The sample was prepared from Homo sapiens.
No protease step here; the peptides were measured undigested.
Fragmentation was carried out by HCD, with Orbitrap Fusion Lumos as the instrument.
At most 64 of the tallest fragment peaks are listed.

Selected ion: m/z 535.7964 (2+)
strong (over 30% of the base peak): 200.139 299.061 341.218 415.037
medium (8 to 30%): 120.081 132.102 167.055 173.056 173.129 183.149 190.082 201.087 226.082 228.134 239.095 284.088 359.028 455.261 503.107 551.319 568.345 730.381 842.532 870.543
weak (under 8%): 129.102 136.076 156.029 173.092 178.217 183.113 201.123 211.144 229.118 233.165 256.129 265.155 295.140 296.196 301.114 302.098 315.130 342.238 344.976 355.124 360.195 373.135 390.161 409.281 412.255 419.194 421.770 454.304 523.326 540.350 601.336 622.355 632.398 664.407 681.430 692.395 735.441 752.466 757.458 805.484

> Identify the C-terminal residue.
Glycine (G).

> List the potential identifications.
  NLINLLAENG - 99%

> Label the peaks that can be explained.
190.082: y2+
390.161: y4+
228.134: b2+
341.218: b3+
455.261: b4+
568.345: b5+
681.430: b6+
752.466: b7+
173.056: y2-NH3+
301.114: y3-H2O+
302.098: y3-NH3+
373.135: y4-NH3+
551.319: b5-NH3+
664.407: b6-NH3+
735.441: b7-NH3+
200.139: a2+
540.350: a5+
315.130: AEN internal
412.255: NLLA internal
454.304: LINL internal